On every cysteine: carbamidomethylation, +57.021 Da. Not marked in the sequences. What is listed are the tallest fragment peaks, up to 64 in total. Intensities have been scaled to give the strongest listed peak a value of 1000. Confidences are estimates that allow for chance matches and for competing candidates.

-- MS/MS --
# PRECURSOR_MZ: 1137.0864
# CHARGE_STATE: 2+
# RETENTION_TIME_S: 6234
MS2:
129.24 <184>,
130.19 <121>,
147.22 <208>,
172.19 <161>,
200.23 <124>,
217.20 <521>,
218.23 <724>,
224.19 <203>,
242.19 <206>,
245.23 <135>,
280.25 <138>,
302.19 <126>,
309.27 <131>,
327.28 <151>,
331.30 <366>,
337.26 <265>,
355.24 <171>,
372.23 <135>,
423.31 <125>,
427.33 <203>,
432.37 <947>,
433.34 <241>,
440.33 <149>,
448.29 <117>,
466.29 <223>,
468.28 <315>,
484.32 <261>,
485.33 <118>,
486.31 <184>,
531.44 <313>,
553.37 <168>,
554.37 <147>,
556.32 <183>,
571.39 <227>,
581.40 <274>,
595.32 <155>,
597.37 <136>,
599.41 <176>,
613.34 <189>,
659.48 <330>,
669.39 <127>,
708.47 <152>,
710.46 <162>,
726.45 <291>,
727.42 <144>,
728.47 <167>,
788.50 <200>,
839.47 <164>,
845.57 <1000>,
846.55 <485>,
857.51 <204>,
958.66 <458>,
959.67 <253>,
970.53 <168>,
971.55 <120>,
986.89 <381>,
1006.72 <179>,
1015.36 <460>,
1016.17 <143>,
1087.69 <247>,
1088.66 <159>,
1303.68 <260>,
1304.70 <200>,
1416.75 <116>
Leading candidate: MIGPSLEELSEELGEQVTIAK
ID confidence: very strong
Bonds covered: 17 of 20
Precursor neutral mass: 2272.158 Da
Order taken from the database: M1-I2, P4-S5, S10-E11
What each peak is:
845.57 → y8+
432.37 → y4+
218.23 → y2+
217.20 → a2+
846.55 → y8+ isotope
1015.36 → y19++
958.66 → y9+
986.89 → y18++
331.30 → y3+
659.48 → y6+
468.28 → b5-H2O+
531.44 → y5+
581.40 → b6-H2O+
1303.68 → y12+
959.67 → y9+ isotope
1087.69 → y10+
433.34 → y4+ isotope
571.39 → a6+
147.22 → y1+
857.51 → b8+
788.50 → y7+
1304.70 → y12+ isotope
129.24 → y1-H2O+
486.31 → b5+
599.41 → b6+
970.53 → b9+
728.47 → b7+
839.47 → b8-H2O+
710.46 → b7-H2O+
1088.66 → y10+ isotope
245.23 → b2+
302.19 → b3+
200.23 → y2-H2O+
971.55 → b9+ isotope
1416.75 → y13+

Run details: The study covers Rhizobium sp. Leaf68 and Sphingomonas sp. Leaf257. Proteins were subjected to digestion with trypsin. Measured on Orbitrap Fusion (HCD). MS2 resolution: low (0.5 m/z tolerance).